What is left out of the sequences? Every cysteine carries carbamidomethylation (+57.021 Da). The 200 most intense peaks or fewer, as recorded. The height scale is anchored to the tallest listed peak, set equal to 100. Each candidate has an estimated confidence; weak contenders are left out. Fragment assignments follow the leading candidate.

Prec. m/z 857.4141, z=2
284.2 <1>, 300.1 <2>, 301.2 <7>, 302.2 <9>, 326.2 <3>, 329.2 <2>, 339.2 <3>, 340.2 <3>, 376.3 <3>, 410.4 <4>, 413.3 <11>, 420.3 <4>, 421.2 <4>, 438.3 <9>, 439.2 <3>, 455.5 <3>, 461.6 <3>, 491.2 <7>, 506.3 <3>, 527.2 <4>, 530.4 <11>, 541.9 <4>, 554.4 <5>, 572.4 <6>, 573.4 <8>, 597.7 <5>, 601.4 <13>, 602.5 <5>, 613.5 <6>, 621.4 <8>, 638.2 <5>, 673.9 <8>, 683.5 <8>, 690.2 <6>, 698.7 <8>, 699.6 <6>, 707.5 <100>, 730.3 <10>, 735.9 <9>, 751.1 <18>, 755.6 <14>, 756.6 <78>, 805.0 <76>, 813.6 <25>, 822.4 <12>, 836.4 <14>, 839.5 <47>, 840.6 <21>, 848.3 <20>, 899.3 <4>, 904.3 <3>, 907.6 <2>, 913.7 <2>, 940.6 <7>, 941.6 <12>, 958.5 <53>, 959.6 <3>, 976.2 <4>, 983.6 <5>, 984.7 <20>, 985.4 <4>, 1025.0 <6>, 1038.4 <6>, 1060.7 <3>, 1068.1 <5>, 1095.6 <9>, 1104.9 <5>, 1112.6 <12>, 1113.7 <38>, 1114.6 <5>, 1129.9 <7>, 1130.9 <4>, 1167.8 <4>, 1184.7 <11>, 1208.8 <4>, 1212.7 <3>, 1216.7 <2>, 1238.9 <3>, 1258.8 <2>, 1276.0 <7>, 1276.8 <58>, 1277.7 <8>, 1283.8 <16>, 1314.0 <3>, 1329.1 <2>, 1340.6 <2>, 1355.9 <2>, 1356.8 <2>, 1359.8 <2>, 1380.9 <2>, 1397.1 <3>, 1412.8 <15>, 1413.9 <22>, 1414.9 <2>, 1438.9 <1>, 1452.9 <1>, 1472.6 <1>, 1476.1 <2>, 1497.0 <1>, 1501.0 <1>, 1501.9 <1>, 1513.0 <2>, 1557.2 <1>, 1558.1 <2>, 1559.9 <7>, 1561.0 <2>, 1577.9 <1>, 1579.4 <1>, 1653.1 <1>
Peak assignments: 302.2 y2, 530.4 y4, 756.6 y6, 984.7 y8, 1113.7 y9, 1276.8 y10, 1413.9 y11, 707.5 y11²⁺, 301.2 b3, 438.3 b4, 601.4 b5, 730.3 b6, 958.5 b8, 1184.7 b10, 1283.8 b11, 1412.8 b12, 1559.9 b13, 413.3 y3-H2O, 1258.8 y10-H2O, 420.3 b4-H2O, 421.2 b4-NH3, 940.6 b8-H2O, 941.6 b8-NH3, 410.4 a4, 573.4 a5, 848.3 p-H2O²⁺, 439.2 b4 13C, 602.5 b5 13C, 959.6 b8 13C, 1114.6 y9 13C, 1277.7 y10 13C, 1414.9 y11 13C, 1561.0 b13 13C
Top candidate: NSVHYEEVPEVEFK(+8.01)
Confidence: 99%
Mods: a heavy SILAC label on K14
Monoisotopic mass: 1712.8137 Da
Error: -0.0 ppm
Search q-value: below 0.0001
Protein: Uncharacterized protein (NWMN_0115, A0A0H3K6D1)
Neutral mass: 1712.814 Da
Order taken from the database: N1-V3, E7-V8, P9-E10

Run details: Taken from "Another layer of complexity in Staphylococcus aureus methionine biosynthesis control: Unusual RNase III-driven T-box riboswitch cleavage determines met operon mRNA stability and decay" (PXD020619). Organism of origin: Staphylococcus aureus subsp. aureus str. Newman. Sample details: strain: Newman; material: cells; medium: chemically defined medium without methionine; treatment: methionine addition after methionine deprivation; dose: 10 mM methionine. The digest was prepared with trypsin. Low-resolution MS/MS; allow 0.5 m/z on fragment masses.